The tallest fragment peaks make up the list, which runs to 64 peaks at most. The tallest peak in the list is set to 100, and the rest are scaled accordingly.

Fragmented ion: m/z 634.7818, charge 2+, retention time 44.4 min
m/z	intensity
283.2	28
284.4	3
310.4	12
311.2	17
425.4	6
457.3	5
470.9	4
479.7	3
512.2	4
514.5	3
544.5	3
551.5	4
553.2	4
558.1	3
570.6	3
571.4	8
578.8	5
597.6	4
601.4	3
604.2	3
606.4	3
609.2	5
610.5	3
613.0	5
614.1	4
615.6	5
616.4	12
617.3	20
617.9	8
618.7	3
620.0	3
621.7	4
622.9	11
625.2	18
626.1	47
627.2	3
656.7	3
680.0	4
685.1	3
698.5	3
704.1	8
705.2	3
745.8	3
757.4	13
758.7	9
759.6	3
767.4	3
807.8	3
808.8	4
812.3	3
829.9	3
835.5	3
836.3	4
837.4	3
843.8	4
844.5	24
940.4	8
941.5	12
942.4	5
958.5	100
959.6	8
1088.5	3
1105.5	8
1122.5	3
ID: YFNSDANFYK
How sure: secure, 99%
PTMs: none | Chemical formula: C60H77N13O18 | Monoisotopic mass: 1267.5510 Da | Mass error: -1.5 ppm | Share of listed intensity explained: 58% | Backbone bonds with an ion: 7 of 9 | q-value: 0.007 | Measured neutral mass: 1267.549 Da | Stretches of unproven order: Y1-F2, D5-A6
Explained peaks: 283.2: a2 | 310.4: y2 | 311.2: b2 | 425.4: b3 | 457.3: y3 | 512.2: b4 | 571.4: y4 | 609.2: b5-H2O | 626.1: precursor-H2O^2 | 757.4: y6 | 812.3: b7 | 844.5: y7 | 940.4: y8-H2O | 941.5: b8-H2O or y8-NH3 | 958.5: y8 | 959.6: y8 M+1 | 1088.5: y9-NH3 | 1122.5: b9

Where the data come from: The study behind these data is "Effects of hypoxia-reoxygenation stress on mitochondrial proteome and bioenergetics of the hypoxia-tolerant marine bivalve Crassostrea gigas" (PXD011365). Biological source: Magallana gigas. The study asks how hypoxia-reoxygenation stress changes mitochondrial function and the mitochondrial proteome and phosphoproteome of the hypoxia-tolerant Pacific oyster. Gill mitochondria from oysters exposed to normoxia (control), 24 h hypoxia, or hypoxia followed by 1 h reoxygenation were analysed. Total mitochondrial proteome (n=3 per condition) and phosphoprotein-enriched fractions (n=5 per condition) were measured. The sample: material: gill mitochondria. The sample was digested using trypsin. Spectra were acquired by CID fragmentation. Fragment m/z values are accurate only to about 0.5.